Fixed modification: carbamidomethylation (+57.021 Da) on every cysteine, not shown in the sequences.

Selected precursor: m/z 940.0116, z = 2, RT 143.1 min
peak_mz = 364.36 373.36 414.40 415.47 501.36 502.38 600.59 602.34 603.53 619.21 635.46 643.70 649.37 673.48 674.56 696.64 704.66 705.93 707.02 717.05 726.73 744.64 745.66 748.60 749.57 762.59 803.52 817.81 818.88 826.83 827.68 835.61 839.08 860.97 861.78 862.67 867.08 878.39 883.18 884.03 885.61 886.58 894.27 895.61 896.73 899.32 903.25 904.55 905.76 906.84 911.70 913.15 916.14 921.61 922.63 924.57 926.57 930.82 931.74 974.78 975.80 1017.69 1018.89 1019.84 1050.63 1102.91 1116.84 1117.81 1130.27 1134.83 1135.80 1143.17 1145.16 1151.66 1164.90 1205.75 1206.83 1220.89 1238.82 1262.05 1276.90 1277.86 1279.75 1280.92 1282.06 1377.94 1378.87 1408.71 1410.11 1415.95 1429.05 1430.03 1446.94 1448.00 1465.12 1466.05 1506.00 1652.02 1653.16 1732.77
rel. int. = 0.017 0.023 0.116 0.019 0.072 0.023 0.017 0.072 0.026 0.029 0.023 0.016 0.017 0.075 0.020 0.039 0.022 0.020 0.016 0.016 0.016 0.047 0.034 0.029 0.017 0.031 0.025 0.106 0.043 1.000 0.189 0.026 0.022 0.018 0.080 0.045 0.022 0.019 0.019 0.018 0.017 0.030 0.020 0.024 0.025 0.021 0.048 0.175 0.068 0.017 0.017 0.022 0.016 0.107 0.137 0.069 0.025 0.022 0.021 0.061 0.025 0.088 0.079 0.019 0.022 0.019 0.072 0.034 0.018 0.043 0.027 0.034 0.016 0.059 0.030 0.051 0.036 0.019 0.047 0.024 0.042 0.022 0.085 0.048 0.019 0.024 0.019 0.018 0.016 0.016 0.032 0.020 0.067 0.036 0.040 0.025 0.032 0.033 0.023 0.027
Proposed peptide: ILPFQYVLCAATSPAVK with an M+1 precursor (0.55); alternatively ILPFQ[Deamidated]YVLCAATSPAVK (0.35)
Deamidation and a 13C precursor both add about 1 Da.
Species: Homo sapiens | Measured neutral mass: 1878.009 Da (M+1 peak)
Identified fragments for the leading candidate: 826.83 = y(15)²⁺; 904.55 = y(9); 414.40 = y(4); 817.81 = y(15)-H2O²⁺; 1017.69 = y(10); 1279.75 = y(12); 861.78 = b(7); 673.48 = y(7); 501.36 = y(5); 602.34 = y(6); 1446.94 = b(13)-H2O; 974.78 = b(8); 1205.75 = b(10); 1280.92 = y(12) 13C; 862.67 = b(7) 13C; 1134.83 = b(9); 1276.90 = b(11); 1206.83 = b(10) 13C; 1448.00 = b(13)-H2O 13C; 1652.02 = y(15); 762.59 = b(6); 886.58 = y(9)-H2O; 1135.80 = b(9) 13C; 603.53 = y(6) 13C; 975.80 = b(8) 13C; 1377.94 = b(12); 502.38 = y(5) 13C; 1653.16 = y(15) 13C; 1277.86 = b(11) 13C; 704.66 = y(13)²⁺; 674.56 = y(7) 13C; 415.47 = y(4) 13C; 1378.87 = b(12) 13C

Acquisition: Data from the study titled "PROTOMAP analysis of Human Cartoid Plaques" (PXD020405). The biological material was derived from Homo sapiens. The sample: material: carotid atherosclerotic plaque tissue; clinical group: carotid atherosclerosis; method: SDS-PAGE in-gel tryptic digest, label-free LC-MS/MS; fraction: gel band 9. Proteins were proteolysed with trypsin. Fragmented by CID. Fragment m/z values are accurate only to about 0.5.